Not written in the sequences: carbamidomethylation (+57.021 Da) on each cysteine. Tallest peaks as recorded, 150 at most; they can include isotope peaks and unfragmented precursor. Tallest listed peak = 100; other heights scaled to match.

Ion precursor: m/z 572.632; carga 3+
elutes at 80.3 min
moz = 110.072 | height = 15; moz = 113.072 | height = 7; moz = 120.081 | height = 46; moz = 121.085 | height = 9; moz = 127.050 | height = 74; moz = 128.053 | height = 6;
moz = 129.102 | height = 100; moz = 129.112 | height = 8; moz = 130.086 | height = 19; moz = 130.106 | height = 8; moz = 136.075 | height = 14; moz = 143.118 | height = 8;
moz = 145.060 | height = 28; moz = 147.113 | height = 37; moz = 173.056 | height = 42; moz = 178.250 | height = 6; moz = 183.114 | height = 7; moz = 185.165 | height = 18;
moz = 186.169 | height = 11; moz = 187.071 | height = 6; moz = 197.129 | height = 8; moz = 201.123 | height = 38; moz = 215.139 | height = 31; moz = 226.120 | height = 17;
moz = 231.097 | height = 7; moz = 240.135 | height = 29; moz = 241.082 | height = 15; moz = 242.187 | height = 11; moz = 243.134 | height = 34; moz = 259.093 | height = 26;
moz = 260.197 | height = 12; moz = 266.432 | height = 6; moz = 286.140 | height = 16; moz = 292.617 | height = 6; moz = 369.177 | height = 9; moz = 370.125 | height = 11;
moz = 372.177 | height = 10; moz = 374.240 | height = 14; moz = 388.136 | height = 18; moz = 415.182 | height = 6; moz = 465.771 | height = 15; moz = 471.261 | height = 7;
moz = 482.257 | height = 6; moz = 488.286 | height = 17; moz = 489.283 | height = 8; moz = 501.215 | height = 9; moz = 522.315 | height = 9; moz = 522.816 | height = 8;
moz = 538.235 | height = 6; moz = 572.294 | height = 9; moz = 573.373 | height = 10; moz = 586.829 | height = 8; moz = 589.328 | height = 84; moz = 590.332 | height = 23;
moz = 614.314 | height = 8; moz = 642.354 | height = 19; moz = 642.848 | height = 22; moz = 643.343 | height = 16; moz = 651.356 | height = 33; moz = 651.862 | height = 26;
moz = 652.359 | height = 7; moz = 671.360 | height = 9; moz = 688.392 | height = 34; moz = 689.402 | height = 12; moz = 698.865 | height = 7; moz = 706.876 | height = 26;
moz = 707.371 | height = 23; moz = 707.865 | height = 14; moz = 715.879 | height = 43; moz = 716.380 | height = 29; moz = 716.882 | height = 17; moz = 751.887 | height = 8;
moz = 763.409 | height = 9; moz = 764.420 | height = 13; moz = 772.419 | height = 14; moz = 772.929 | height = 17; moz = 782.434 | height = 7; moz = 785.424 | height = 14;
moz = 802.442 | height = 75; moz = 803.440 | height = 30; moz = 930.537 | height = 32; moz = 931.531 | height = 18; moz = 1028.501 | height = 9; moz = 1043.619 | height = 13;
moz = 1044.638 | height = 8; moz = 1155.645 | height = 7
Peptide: GDLEEELKNVTNNLK
Reliability: near certain, 99%
Mods: none
Intensity explained: 69%
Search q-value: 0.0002
Protein's organism: Homo sapiens
Observed mass: 1714.874 Da
Termini: one end was not made by the enzyme
Order not fixed by the main ion series: G1-D2
Fragment annotation:
y1-H2O: 129.102
y1-NH3: 130.086
y1-H2O isotope: 130.106
a2: 145.060
y1: 147.113
b2: 173.056
int VT-H2O: 183.114
int VT: 201.123
int LE-CO: 215.139
int EE-CO: 231.097
int EE-H2O: 241.082
y2-H2O: 242.187
int LE: 243.134
int EE: 259.093
y2: 260.197
b3: 286.140
int EEE-H2O: 370.125
int LEE: 372.177
y3: 374.240
int EEE: 388.136
b4: 415.182
y8++: 465.771
y4-NH3: 471.261
y4: 488.286
int LEEE: 501.215
y9++: 522.315
y9++ isotope: 522.816
y10++: 586.829
y5: 589.328
y5 isotope: 590.332
y11-H2O++: 642.354
y11-NH3++: 642.848
y11++: 651.356
y11++ isotope: 651.862
y11++ 2nd isotope: 652.359
y6: 688.392
y12-H2O++: 706.876
y12-H2O++ isotope: 707.371
y12++: 715.879
y12++ isotope: 716.380
y12++ 2nd isotope: 716.882
y13-H2O++: 763.409
y13++: 772.419
y7: 802.442
y7 isotope: 803.440
y8: 930.537
y9: 1043.619
y10-NH3: 1155.645

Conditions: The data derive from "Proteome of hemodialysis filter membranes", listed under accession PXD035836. The specimen is from Homo sapiens. Sample details: material: hemodialysis membrane eluate; clinical group: end stage renal disease; treatment: hemodialysis; extract: chaotropic buffer elution; time: day 9; method: Orbitrap Exploris 480 with FAIMS. The peptides come from proteins digested with trypsin. The fragments were produced by HCD.